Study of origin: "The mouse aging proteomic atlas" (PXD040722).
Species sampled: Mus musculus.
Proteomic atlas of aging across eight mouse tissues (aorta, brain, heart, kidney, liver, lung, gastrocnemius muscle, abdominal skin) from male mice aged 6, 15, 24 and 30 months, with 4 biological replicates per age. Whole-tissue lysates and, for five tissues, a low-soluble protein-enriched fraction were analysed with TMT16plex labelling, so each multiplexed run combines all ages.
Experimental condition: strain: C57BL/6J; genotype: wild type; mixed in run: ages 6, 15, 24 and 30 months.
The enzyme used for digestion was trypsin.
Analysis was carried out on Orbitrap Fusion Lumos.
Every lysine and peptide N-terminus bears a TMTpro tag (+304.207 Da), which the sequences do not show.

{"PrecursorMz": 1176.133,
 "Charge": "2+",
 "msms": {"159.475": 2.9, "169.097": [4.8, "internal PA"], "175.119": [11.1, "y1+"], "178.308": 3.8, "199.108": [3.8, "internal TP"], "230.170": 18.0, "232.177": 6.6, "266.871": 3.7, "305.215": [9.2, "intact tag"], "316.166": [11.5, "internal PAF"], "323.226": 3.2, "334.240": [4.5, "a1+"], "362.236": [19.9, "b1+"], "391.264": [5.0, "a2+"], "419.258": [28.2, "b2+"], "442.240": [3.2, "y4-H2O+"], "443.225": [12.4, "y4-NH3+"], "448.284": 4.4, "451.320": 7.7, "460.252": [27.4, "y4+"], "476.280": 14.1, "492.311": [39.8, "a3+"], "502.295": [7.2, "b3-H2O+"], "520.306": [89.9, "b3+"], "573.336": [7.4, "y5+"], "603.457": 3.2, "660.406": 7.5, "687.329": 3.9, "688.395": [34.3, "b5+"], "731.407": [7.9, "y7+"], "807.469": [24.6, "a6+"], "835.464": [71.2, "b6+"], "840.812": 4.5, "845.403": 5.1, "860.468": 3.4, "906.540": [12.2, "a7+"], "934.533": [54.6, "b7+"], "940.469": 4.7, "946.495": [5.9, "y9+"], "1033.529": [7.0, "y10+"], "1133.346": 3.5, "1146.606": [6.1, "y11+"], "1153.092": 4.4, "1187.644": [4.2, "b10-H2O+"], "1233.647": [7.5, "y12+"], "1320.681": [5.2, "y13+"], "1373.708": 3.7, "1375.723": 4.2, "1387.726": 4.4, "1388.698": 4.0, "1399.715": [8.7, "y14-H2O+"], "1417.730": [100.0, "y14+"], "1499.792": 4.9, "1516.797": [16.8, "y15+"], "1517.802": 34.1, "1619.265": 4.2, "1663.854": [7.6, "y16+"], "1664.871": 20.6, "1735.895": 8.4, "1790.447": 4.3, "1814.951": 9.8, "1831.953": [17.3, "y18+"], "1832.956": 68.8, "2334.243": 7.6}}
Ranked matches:
1) GGTPAFVPSSLSSQASLPTSR [0.99]
PTMs: only the fixed ones
Explained intensity: 70%
Cleavages seen: 15 of 20
Measured neutral mass: 2350.251 Da
Order not shown by the fragments: P4-A5, S13-Q14, A15-S16, P18-S20